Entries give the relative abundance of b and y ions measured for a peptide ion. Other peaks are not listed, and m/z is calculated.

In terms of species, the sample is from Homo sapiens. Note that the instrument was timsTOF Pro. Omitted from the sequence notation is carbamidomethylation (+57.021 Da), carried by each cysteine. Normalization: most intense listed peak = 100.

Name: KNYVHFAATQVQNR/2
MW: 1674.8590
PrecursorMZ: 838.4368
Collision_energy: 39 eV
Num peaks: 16
406.2085 100 b3
505.2769 68 b4
516.2889 83 y4
642.3358 55 b5
644.3475 44 y5
745.3951 34 y6
789.4042 49 b6
816.4323 27 y7
860.4413 29 b7
887.4694 92 y8
931.4785 32 b8
1032.5261 47 b9
1034.5377 95 y9
1171.5967 65 y10
1270.6650 58 y11
1433.7284 45 y12

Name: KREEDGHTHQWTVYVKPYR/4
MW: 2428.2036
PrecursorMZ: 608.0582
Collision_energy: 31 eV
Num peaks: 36
282.1686 22 y4 2+
329.6614 4 b5 2+
331.7029 10 y5 2+
338.1823 16 y2
358.1721 26 b6 2+
413.2345 30 y6 2+
426.7016 19 b7 2+
435.2350 96 y3
462.7687 24 y7 2+
477.2254 30 b8 2+
513.2925 18 y8 2+
543.2885 30 b4
545.7549 42 b9 2+
563.3300 100 y4
606.3322 22 y9 2+
609.7842 50 b10 2+
658.3155 20 b5
662.3984 86 y5
670.3615 13 y10 2+
702.8238 36 b11 2+
715.3369 20 b6
738.8910 16 y11 2+
753.3477 31 b12 2+
789.4148 3 y12 2+
802.8818 28 b13 2+
825.4617 36 y6
852.3959 20 b7
884.4135 30 b14 2+
924.5302 20 y7
933.9478 24 b15 2+
953.4435 9 b8
997.9952 3 b16 2+
1025.5779 21 y8
1046.5216 20 b17 2+
1090.5024 14 b9
1211.6571 8 y9

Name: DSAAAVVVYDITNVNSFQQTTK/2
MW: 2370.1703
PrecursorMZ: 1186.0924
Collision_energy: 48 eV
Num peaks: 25
248.1605 33 y2
274.1034 19 b3
345.1405 35 b4
349.2082 23 y3
416.1776 51 b5
477.2668 31 y4
515.2460 100 b6
605.3253 36 y5
614.3144 83 b7
713.3828 63 b8
752.3937 33 y6
839.4258 28 y7
876.4462 25 b9
953.4687 21 y8
991.4731 17 b10
1052.5371 11 y9
1104.5571 18 b11
1166.5801 45 y10
1205.6049 21 b12
1267.6277 4 y11
1319.6478 13 b13
1380.7118 11 y12
1418.7162 10 b14
1495.7388 13 y13
1658.8020 22 y14

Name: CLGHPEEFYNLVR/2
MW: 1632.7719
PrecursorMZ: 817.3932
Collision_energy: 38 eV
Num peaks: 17
274.1220 100 b2
274.1874 48 y2
331.1435 85 b3
387.2714 11 y3
468.2024 99 b4
501.3144 26 y4
565.2551 12 b5
664.3777 54 y5
694.2977 76 b6
811.4461 43 y6
823.3403 48 b7
940.4887 40 y7
970.4088 56 b8
1069.5312 42 y8
1166.5841 12 y9
1303.6429 49 y10
1360.6644 55 y11

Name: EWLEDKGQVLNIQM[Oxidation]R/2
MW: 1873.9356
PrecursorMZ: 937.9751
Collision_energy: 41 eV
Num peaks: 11
450.2129 100 y3
558.2559 79 b4
563.2970 72 y4
673.2828 75 b5
677.3399 15 y5
790.4240 42 y6
889.4924 74 y7
1074.5724 90 y9
1202.6674 14 y10
1312.6532 69 b11
1317.6943 14 y11

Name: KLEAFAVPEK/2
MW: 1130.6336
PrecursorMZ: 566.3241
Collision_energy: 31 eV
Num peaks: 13
242.1863 37 b2
276.1554 96 y2
371.2289 68 b3
373.2082 93 y3
472.2766 68 y4
543.3137 37 y5
589.3344 58 b5
660.3715 62 b6
690.3821 78 y6
759.4399 50 b7
761.4192 71 y7
890.4618 37 y8
1003.5459 100 y9

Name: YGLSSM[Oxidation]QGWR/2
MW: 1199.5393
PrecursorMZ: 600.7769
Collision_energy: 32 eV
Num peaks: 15
221.0921 21 b2
334.1761 37 b3
361.1983 36 y2
418.2197 33 y3
421.2082 37 b4
508.2402 15 b5
546.2783 87 y4
693.3137 62 y5
780.3458 48 y6
783.3342 41 b7
840.3557 14 b8
867.3777 100 y7
980.4619 38 y8
1026.4349 6 b9
1037.4833 42 y9

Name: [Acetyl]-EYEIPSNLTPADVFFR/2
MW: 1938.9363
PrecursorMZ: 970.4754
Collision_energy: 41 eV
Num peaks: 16
335.1237 33 b2
464.1664 100 b3
469.2558 23 y3
568.3242 14 y4
577.2504 29 b4
683.3511 25 y5
754.3882 30 y6
851.4410 36 y7
952.4887 4 y8
1065.5728 8 y9
1089.5099 15 b9
1179.6157 12 y10
1257.5997 4 b11
1266.6477 16 y11
1363.7004 28 y12
1476.7845 14 y13

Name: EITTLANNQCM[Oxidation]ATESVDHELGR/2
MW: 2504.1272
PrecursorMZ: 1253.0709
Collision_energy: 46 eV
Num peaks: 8
474.2671 71 y4
558.3134 65 b5
611.3260 100 y5
726.3529 78 y6
825.4213 58 y7
912.4534 65 y8
1041.4960 61 y9
1520.6469 56 y13

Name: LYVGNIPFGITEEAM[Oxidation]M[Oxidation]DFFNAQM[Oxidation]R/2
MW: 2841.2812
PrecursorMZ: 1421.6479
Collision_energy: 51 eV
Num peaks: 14
322.1544 40 y2
450.2129 100 y3
521.2501 45 y4
547.2875 28 b5
635.2930 65 y5
660.3715 78 b6
782.3614 52 y6
904.4927 43 b8
929.4298 37 y7
1074.5983 28 b10
1175.6459 41 b11
1304.6885 44 b12
1433.7311 17 b13
1538.6073 38 y12